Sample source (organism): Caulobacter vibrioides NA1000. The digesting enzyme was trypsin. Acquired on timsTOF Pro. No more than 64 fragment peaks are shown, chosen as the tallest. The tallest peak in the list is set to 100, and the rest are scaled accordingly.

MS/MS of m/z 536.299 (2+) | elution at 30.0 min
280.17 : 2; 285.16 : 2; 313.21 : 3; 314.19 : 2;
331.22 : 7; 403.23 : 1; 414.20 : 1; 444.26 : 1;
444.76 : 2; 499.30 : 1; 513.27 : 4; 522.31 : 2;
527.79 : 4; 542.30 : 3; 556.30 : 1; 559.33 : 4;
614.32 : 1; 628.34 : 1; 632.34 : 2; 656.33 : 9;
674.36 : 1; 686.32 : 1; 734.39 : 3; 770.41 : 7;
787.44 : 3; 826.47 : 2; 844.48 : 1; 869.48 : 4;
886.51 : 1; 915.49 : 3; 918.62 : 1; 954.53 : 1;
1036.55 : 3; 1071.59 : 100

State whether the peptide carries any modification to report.
No, nothing to report.

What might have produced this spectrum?
GQVLDLDRR
Chance of being right: 99%

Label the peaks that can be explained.
* 1071.59 = prec
* 770.41 = y6-NH3
* 331.22 = y2
* 513.27 = b5
* 527.79 = prec-NH3^2+
* 869.48 = y7-NH3
* 559.33 = y4
* 313.21 = y2-H2O
* 542.30 = y4-NH3
* 787.44 = y6
* 285.16 = b3
* 280.17 = y4^2+
* 314.19 = y2-NH3
* 674.36 = y5
* 886.51 = y7